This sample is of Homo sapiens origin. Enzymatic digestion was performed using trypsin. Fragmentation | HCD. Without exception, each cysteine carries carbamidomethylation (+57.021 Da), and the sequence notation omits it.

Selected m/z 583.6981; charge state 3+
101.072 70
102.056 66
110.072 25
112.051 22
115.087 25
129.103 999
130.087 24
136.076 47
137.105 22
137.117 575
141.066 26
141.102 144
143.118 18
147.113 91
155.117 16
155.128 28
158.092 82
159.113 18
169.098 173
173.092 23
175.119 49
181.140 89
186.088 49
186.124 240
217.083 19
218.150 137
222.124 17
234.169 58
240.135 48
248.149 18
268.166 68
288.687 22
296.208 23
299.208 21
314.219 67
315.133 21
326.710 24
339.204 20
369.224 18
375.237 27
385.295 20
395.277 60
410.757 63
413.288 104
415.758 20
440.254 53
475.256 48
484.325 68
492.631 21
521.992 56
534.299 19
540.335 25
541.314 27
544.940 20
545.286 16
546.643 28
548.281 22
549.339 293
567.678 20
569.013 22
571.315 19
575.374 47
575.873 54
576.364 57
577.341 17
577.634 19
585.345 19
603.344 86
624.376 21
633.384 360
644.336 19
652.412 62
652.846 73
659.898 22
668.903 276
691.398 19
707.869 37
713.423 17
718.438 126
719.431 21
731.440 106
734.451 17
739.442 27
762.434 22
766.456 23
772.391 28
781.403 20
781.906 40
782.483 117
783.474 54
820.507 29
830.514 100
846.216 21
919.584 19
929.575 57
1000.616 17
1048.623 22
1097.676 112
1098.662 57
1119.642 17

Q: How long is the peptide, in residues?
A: 17 amino acid residues.

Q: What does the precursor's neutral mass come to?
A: First m/z − 1.00728, then × 3: 1748.072 Da.

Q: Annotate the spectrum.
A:
| m/z | ion |
|---|---|
| 147.113 | y1 +K |
| 218.150 | y2 +A |
| 475.256 | y4 +QE |
| 603.344 | y5 +K |
| 731.440 | y6 +K |
| 830.514 | y7 +V |
| 415.758 | y7^2 |
| 929.575 | y8 +V |
| 1000.616 | y9 +A |
| 1097.676 | y10 +P |
| 549.339 | y10^2 |
| 633.384 | y12^2 +PA |
| 668.903 | y13^2 +A |
| 718.438 | y14^2 +V |
| 782.483 | y15^2 +K |
| 521.992 | y15^3 |
| 186.124 | b2 +GK |
| 314.219 | b3 +K |
| 413.288 | b4 +V |
| 484.325 | b5 +A |
| 652.412 | b7 +PA |
| 326.710 | b7^2 |
| 375.237 | b8^2 +P |
| 820.507 | b9 +A |
| 410.757 | b9^2 |
| 919.584 | b10 +V |
| 129.103 | y1-H2O |
| 130.087 | y1-NH3 |
| 585.345 | y5-H2O |
| 713.423 | y6-H2O |
| 540.335 | y10-H2O^2 |
| 624.376 | y12-H2O^2 |
| 659.898 | y13-H2O^2 |
| 169.098 | b2-NH3 |
| 296.208 | b3-H2O |
| 395.277 | b4-H2O |
| 385.295 | a4 |
| 240.135 | int APA |
| 268.166 | int VAP |
| 299.208 | int KVA |
| 339.204 | int VAPA |
| 101.072 | imm. Q |
| 102.056 | imm. E |

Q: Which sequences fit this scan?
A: GKKVAPAPAVVKKQEAK
ID confidence: confident